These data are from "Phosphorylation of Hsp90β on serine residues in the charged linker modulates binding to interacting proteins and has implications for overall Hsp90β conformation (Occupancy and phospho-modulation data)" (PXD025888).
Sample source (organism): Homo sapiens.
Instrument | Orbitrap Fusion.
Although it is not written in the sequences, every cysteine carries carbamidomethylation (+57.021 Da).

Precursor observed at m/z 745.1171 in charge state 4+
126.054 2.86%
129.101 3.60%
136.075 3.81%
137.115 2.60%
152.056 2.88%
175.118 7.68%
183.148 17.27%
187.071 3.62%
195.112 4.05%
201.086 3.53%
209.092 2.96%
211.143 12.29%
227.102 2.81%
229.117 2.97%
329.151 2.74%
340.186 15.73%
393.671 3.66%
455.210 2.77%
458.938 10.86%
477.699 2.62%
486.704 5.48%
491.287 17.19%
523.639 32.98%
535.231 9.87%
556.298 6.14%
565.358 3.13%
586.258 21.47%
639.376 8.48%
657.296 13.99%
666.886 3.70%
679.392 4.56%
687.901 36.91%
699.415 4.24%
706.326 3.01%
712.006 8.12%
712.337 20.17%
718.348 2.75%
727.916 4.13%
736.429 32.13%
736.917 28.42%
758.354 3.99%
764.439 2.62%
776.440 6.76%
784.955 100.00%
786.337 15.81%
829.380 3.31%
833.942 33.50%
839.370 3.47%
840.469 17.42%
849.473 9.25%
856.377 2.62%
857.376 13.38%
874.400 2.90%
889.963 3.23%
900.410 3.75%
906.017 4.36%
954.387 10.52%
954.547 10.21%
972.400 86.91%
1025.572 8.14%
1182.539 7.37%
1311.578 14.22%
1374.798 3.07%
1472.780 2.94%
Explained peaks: -
Top hit: no reliable match